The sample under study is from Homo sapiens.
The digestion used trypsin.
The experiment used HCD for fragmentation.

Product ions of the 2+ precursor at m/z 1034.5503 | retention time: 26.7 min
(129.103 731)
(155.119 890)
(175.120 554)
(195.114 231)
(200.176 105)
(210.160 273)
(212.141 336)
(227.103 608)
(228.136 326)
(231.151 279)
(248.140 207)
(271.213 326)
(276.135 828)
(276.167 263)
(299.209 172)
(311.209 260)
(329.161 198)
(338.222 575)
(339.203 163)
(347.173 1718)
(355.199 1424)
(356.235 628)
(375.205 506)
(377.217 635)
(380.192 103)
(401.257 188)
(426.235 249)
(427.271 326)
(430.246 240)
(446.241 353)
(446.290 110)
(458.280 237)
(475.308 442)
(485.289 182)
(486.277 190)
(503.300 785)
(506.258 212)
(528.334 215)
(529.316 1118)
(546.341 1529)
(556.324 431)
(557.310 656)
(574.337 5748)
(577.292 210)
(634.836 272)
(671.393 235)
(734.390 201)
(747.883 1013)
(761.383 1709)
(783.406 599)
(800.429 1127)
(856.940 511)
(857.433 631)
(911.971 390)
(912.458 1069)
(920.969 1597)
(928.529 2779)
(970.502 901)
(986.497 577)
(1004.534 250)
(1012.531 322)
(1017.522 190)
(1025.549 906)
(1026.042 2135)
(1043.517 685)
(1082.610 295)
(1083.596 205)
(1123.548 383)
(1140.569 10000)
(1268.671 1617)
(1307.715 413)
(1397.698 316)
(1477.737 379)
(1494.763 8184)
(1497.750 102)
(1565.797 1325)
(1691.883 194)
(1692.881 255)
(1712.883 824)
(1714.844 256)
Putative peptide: KVQFAPEKPGPQPSAETTR
Posterior probability: 99%
Formula: C91H146N26O29
Mass error: +5.4 ppm
Explained intensity: 88%
Bonds covered: 16 of 18
Neutral mass: 2067.086 Da
Order not shown by the fragments: P11-Q12, P13-S14
What each peak is:
y1: 175.120
y2: 276.167
y3: 377.217
y4: 506.258
y5: 577.292
y7: 761.383
y9: 986.497
y10: 1043.517
y11: 1140.569
y12: 1268.671
y12 2+: 634.836
y13: 1397.698
y14: 1494.763
y14 2+: 747.883
y15: 1565.797
y15 2+: 783.406
y16: 1712.883
y16 2+: 856.940
y17 2+: 920.969
y18 2+: 970.502
b3: 356.235
b4: 503.300
b5: 574.337
b6: 671.393
b7: 800.429
b8: 928.529
b10: 1082.610
b12: 1307.715
b16: 1691.883
y11-NH3: 1123.548
y14-NH3: 1477.737
y17-H2O 2+: 911.971
y17-NH3 2+: 912.458
b2-H2O: 210.160
b3-H2O: 338.222
b3-NH3: 339.203
b4-H2O: 485.289
b4-NH3: 486.277
b5-H2O: 556.324
b5-NH3: 557.310
a2: 200.176
a4: 475.308
a5: 546.341
p-H2O 2+: 1025.549
p-NH3 2+: 1026.042
internal-PE: 227.103
internal-VQ: 228.136
internal-QF-CO: 248.140
internal-QF: 276.135
internal-QFA: 347.173
internal-PEK: 355.199
internal-VQF: 375.205
internal-PGPQ: 380.192
internal-APEK: 426.235
internal-VQFA: 446.241
b16 iso1: 1692.881